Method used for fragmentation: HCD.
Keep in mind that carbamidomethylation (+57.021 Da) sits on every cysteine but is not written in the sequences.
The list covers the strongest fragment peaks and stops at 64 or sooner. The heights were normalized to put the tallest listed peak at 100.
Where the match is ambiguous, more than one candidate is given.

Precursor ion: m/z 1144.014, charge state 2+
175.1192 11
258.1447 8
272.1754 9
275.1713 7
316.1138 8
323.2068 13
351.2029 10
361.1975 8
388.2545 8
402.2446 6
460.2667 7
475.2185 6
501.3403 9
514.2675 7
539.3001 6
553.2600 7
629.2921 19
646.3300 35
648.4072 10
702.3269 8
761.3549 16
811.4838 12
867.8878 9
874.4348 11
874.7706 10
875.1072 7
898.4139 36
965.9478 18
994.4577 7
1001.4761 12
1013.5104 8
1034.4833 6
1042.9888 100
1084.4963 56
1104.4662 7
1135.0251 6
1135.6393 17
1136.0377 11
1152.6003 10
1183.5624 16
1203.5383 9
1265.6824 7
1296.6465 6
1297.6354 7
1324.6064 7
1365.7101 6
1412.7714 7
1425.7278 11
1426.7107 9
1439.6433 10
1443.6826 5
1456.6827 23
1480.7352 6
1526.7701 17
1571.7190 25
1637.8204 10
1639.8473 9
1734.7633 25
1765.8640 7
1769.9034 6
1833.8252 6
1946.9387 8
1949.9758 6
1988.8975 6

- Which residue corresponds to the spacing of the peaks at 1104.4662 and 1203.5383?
  The peaks are 99.0721 apart, matching valine (V) with residue mass 99.0684.

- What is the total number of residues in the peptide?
  Residue count: 19.

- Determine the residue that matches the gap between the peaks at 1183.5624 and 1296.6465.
  The interval measures 113.0841 and matches leucine or isoleucine (L/I), residue mass 113.0841.

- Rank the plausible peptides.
  SDPGPVYDCLVWHDGEVWR 99%

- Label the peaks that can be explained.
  {"y1": 175.1192, "internal-PGPV": 351.2029, "y2": 361.1975, "y3": 460.2667, "internal-PVYD": 475.2185, "internal-PGPVY": 514.2675, "b6": 553.2600, "internal-PGPVYD": 629.2921, "y5": 646.3300, "y6": 761.3549, "y13(2+)": 867.8878, "y7": 898.4139, "y15(2+)": 965.9478, "y16(2+)": 994.4577, "y17-NH3(2+)": 1034.4833, "y17(2+)": 1042.9888, "y8": 1084.4963, "b10": 1104.4662, "y9": 1183.5624, "b11": 1203.5383, "y10": 1296.6465, "y11-NH3": 1439.6433, "y11": 1456.6827, "y12": 1571.7190, "y13": 1734.7633, "y14": 1833.8252}

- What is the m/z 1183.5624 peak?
  The peak at m/z 1183.5624 is y9: the last 9 residues (VWHDGEVWR), charge 1+.

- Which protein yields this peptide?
  Tripeptidyl-peptidase 2 (TPP2, P29144), residues 189 to 207.

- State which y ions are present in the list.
  y1, y2, y3, y5, y6, y7, y8, y9, y10, y11, y12, y13, y14, y15, y16 and y17.